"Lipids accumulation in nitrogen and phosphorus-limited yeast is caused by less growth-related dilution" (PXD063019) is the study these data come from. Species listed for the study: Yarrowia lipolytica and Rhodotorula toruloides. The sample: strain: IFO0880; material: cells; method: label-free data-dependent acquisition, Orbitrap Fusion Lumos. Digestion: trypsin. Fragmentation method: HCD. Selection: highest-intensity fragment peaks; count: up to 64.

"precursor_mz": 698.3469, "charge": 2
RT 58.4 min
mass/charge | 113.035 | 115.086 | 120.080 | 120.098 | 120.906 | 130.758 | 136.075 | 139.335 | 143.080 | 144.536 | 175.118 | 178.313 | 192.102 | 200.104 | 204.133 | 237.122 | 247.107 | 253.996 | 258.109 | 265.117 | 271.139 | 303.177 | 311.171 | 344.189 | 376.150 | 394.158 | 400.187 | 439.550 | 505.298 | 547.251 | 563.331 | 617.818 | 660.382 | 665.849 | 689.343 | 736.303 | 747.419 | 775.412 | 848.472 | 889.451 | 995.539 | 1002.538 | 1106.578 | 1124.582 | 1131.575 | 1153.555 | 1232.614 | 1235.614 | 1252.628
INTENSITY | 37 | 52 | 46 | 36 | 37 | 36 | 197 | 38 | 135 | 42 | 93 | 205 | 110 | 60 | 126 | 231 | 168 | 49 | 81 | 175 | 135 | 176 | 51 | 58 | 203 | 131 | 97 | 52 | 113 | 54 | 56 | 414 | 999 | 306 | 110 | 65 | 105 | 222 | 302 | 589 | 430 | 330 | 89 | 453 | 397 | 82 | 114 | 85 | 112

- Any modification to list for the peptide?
  No.

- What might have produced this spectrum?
  YTELNDPFIQR [0.99]

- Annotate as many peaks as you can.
  120.080 -> Imm-F; 136.075 -> Imm-Y; 175.118 -> y1; 237.122 -> a2; 247.107 -> b2-18; 265.117 -> b2; 303.177 -> y2; 376.150 -> b3-18; 394.158 -> b3; 563.331 -> y4; 660.382 -> y5; 689.343 -> precursor-18^2; 736.303 -> b6; 775.412 -> y6; 889.451 -> y7; 1002.538 -> y8; 1131.575 -> y9; 1232.614 -> y10

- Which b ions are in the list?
  b2, b3 and b6.

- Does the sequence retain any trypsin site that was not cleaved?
  No.